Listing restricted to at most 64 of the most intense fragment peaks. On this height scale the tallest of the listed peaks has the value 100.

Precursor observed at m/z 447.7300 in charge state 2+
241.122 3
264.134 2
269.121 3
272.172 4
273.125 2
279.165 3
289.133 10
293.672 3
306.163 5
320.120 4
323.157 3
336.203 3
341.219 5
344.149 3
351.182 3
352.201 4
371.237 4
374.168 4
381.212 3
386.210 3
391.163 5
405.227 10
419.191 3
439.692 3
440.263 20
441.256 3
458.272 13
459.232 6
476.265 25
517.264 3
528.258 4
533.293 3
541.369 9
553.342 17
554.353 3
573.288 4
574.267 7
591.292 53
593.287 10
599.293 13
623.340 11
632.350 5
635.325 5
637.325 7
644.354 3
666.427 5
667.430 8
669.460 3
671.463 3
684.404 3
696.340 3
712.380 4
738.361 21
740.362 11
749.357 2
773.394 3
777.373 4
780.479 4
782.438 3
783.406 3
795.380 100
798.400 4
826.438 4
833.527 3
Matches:
1) VGFDAVMR - 99%
Modifications: none | Chemical formula: C39H63N11O11S | Error: +2.8 ppm | Share of listed intensity explained: 48% | Protein: Protein transport protein Sec24C (SEC24C, P53992) | Protein positions: 747-754 | Protein's organism: Homo sapiens | Measured neutral mass: 893.445 Da
Ions assigned:
306.163 → y2
405.227 → y3
476.265 → y4
591.292 → y5
738.361 → y6
795.380 → y7
419.191 → b4
289.133 → y2-NH3
574.267 → y5-NH3
777.373 → y7-H2O
391.163 → internal GFDA

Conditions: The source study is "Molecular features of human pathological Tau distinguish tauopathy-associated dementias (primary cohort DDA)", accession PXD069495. Species sampled: Homo sapiens. Sample conditions: material: cerebral cortex; clinical group: chronic traumatic encephalopathy; extract: sarkosyl-insoluble fraction. Digestion protease: trypsin. The mass spectrometer used for acquisition was timsTOF Pro.